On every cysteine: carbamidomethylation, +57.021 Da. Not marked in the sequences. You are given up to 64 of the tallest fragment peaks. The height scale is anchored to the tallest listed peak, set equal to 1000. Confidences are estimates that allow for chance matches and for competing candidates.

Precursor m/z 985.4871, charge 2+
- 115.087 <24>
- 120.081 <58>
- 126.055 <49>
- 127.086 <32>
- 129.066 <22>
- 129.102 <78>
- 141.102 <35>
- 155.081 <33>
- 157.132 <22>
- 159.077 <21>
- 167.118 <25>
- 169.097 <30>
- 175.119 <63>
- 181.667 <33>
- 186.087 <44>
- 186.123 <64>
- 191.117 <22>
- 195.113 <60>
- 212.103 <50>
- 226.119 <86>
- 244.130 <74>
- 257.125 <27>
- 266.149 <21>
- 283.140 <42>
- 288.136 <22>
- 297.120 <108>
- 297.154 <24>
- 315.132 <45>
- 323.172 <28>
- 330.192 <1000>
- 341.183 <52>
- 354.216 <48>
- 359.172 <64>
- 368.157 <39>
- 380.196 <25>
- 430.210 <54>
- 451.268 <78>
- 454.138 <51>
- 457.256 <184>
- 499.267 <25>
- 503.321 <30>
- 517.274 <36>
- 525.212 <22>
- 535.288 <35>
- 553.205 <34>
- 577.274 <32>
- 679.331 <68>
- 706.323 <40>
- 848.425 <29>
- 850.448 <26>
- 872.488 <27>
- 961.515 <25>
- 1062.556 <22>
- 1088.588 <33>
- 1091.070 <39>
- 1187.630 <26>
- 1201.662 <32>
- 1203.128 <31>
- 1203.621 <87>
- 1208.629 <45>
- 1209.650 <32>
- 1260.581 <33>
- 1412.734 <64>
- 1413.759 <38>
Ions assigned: y5 (503.321) | y9²⁺ (499.267) | y11 +PN (1208.629) | b3 +EGQ (315.132) | y1-H2O (129.102) | b3-H2O (297.120) | b4-H2O (368.157) | a2 (159.077) | imm. F (120.081)
Peptide: EGQAFSAAPNFAFELTAAK
Estimated confidence: 60%
Next best: none
Observed mass: 1968.960 Da

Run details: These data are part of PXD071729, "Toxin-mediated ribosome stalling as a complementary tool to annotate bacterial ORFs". Species of origin: Mycobacterium tuberculosis H37Rv. Proteins were subjected to digestion with trypsin. Analysis was carried out on Orbitrap Eclipse.